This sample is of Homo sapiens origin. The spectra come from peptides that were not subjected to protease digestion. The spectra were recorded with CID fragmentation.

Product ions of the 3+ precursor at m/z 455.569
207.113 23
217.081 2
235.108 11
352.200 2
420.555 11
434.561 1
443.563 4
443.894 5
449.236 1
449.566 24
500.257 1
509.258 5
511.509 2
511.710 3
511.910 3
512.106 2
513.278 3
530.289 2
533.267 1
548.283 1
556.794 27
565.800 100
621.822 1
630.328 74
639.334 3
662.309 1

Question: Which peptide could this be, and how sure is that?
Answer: SFLRAQERAAES [secure, 99%]

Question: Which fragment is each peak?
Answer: y(5) (533.267) | y(6) (662.309) | y(9)(2+) (509.258) | y(11)(2+) (639.334) | b(2) (235.108) | b(6)(2+) (352.200) | b(9)(2+) (530.289) | b(10)(2+) (565.800) | b(11)(2+) (630.328) | y(2)-H2O (217.081) | y(9)-H2O(2+) (500.257) | b(11)-NH3(2+) (621.822) | a(2) (207.113) | precursor-H2O(3+) (449.566)

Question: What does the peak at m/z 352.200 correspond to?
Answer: The ion at m/z 352.200 is b(6)(2+), corresponding to the first 6 residues (SFLRAQ), charge 2+.

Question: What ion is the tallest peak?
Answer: That peak, m/z 565.800, is b(10)(2+): the first 10 residues (SFLRAQERAA), charge 2+.